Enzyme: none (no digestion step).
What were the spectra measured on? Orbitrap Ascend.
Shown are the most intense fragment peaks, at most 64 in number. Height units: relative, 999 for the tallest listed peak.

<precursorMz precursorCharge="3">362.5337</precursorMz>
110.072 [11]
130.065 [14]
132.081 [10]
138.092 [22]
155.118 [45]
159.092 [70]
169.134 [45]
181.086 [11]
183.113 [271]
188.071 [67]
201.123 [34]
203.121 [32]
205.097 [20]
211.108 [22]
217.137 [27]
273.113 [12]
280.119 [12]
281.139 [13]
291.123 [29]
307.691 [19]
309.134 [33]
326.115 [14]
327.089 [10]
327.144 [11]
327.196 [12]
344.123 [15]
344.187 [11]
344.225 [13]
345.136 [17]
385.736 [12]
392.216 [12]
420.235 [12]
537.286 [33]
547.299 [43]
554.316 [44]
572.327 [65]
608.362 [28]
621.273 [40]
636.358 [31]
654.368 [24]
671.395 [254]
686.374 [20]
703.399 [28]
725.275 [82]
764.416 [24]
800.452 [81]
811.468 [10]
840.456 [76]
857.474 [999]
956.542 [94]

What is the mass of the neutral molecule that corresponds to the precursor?
Multiplying (m/z − 1.00728) by 3 gives a neutral mass of 1084.579 Da.

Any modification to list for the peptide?
No, none.

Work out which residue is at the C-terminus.
W, tryptophan.

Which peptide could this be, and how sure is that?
{"EVGPRSRVW": 0.99}

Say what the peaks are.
[(159.092, "imm(W)"), (201.123, "a2"), (205.097, "y1"), (211.108, "b2-H2O"), (392.216, "y6-NH3++"), (420.235, "y7-H2O++"), (547.299, "y4"), (686.374, "y5-NH3"), (703.399, "y5"), (764.416, "b7-H2O"), (800.452, "y6"), (857.474, "y7"), (956.542, "y8")]

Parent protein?
Aminopeptidase B (RNPEP, Q9H4A4), residues 242 to 250.

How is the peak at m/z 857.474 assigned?
m/z 857.474 corresponds to y7, i.e. the last 7 residues (GPRSRVW), charge 1+.

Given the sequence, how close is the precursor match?
Taking 362.5332 as the calculated m/z, the error equals +1.4 ppm.